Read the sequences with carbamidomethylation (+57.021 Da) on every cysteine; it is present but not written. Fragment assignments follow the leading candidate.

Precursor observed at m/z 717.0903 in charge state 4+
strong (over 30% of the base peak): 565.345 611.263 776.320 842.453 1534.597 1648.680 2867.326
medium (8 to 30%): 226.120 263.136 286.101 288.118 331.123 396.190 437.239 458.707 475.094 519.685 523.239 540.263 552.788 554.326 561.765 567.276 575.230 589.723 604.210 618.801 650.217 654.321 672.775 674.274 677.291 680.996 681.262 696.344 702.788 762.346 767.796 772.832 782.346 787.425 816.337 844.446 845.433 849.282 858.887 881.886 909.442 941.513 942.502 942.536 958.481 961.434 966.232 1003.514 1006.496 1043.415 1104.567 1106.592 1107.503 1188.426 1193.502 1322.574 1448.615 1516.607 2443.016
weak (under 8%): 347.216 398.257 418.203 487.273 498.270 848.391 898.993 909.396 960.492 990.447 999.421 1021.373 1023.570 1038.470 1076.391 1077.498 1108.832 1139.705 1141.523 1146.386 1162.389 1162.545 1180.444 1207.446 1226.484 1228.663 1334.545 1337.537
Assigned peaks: 565.345 is y(5), 842.453 is y(8) +GGY, 941.513 is y(9) +V, 1104.567 is y(10) +Y, 552.788 is y(10)++, 288.118 is b(3) +AES, 611.263 is b(12)++, 1322.574 is b(13) +T, 776.320 is b(15)++ +ND, 1648.680 is b(16) +P, 1534.597 is b(15)-NH3, 767.796 is b(15)-NH3++, 816.337 is b(16)-NH3++, 331.123 is internal DTN
Best match: AESPHTHSTSADTNDPIYVGGYPAHIK
Probability correct: 0.90
Mods: none | Monoisotopic mass: 2864.3365 Da | Precursor mass error: -1.6 ppm | Bonds covered: 9 of 26 | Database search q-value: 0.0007 | Organism: Mus musculus

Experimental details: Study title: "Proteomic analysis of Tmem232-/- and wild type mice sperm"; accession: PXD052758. Sample organism: Mus musculus. Conditions of this sample: material: sperm from caudal epididymis; time: 8 weeks old; multiplexed genotypes: Tmem232 knockout and wild type. The proteins had been digested by trypsin. Instrument used: timsTOF Pro. The software merged each recognised isotope cluster into one peak at charge 1.